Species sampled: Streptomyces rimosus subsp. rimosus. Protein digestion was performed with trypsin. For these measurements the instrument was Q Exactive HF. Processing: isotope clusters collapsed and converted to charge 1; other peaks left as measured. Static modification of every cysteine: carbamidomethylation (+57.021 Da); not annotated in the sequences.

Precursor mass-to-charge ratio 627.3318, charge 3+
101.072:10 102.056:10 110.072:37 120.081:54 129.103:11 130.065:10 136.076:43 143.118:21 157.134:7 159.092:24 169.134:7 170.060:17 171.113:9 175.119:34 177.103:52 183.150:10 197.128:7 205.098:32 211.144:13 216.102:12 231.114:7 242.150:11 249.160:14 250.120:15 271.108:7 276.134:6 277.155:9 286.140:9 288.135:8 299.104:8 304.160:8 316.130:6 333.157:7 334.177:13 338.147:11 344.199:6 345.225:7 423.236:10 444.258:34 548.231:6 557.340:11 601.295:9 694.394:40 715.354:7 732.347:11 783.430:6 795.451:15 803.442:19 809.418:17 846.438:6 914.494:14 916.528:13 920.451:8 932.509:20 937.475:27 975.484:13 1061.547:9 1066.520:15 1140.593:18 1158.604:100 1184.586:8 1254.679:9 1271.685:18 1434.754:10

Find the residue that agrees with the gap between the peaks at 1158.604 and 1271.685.
Gap of 113.081 observed, consistent with residue mass 113.084 for leucine or isoleucine (L/I).

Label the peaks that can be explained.
175.119 (y1) | 444.258 (y4) | 557.340 (y5) | 694.394 (y6) | 795.451 (y7) | 932.509 (y8) | 1061.547 (y9) | 1158.604 (y10) | 1271.685 (y11) | 1434.754 (y12) | 205.098 (b2) | 276.134 (b3) | 333.157 (b4) | 914.494 (y8-H2O) | 1140.593 (y10-H2O) | 1254.679 (y11-NH3) | 177.103 (a2) | 143.118 (internal GL-CO) | 171.113 (internal GL) | 183.150 (internal LP-CO) | 211.144 (internal LP) | 242.150 (internal AGL) | 249.160 (internal LY-CO) | 277.155 (internal LY) | 334.177 (internal GLY) | 715.354 (internal PEHTHI) | 102.056 (immonium E) | 110.072 (immonium H) | 120.081 (immonium F) | 136.076 (immonium Y)

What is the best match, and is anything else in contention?
GFAGLYLPEHTHIPATR (0.99)

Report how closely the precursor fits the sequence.
Since the calculated m/z is 627.3320, the error works out to -0.3 ppm.

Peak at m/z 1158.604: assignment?
m/z 1158.604 corresponds to y10, i.e. the last 10 residues (PEHTHIPATR), charge 1+.

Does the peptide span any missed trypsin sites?
Missed cleavages: none.

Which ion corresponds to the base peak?
The m/z 1158.604 peak is y10, meaning the last 10 residues (PEHTHIPATR), charge 1+.